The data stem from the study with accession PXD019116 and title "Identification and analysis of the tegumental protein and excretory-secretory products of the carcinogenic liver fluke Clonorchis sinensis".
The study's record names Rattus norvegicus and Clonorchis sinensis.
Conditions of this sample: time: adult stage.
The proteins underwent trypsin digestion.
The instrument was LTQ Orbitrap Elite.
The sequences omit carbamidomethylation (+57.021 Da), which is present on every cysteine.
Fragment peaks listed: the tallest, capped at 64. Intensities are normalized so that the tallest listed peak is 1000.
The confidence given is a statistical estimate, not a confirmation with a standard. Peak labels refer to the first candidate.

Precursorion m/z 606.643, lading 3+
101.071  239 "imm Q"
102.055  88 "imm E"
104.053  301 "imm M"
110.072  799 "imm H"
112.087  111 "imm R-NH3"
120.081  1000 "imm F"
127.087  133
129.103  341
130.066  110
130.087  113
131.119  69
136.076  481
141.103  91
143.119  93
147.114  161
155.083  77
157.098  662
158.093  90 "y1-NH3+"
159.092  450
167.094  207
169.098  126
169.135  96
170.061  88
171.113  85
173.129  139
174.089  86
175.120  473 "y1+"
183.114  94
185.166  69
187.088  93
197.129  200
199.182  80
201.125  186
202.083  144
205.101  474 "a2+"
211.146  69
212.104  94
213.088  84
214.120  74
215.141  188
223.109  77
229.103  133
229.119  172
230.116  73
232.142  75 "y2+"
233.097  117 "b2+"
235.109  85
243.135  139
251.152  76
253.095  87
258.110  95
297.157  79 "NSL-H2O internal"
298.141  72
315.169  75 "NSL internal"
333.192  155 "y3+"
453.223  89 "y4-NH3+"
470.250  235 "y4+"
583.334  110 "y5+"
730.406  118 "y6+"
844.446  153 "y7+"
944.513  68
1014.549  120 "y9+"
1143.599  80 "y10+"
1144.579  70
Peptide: TMNSLQEAVNFIHTGR
Chance of being right: 0.99
Modifications: none
Theoretical neutral mass: 1816.8890 Da
Share of listed intensity explained: 45%
Bonds covered: 10 of 15
Source protein: Uncharacterized protein (CSKR_101911, A0A3R7G318)
Location: 57-72
Protein's organism: Clonorchis sinensis
Residues the ladder does not order: T1-M2, N3-Q6, A8-V9